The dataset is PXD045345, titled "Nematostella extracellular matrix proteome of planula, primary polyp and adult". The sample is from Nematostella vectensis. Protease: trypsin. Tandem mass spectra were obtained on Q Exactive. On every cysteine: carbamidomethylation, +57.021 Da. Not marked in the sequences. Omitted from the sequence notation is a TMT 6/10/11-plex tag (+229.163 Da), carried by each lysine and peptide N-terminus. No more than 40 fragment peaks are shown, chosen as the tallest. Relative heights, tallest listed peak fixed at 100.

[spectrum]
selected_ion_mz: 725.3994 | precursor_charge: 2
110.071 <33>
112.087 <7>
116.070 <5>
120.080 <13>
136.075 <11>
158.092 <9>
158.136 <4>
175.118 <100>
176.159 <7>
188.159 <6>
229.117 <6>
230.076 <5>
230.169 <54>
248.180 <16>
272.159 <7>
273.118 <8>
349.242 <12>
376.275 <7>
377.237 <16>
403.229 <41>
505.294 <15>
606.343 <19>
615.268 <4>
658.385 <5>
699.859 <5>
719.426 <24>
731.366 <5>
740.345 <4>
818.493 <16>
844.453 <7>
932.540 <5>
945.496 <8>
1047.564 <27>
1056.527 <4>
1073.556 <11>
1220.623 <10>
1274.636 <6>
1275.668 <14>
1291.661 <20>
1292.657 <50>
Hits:
1. FQTLVNDLDR (almost certain)
Elemental formula: C61[13C]4H105N16[15N]O20 | Calculated mass: 1448.7826 Da | Error: +1.1 ppm | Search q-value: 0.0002 | Taxon: Nematostella vectensis | Order taken from the database: L8-D9
Marked peaks: immonium R-17 = 112.09, immonium F = 120.08, y1-17 = 158.09, y1 = 175.12, int DL = 229.12, int ND = 230.08, tag ion = 230.17, y2-17 = 273.12, a1 = 349.24, b1 = 377.24, y3 = 403.23, b2 = 505.29, b3 = 606.34, y5-17 = 615.27, b4 = 719.43, y6 = 731.37, b5 = 818.49, y7 = 844.45, b6 = 932.54, y8 = 945.50, b7 = 1047.56, y9-17 = 1056.53, y9 = 1073.56, b9 = 1275.67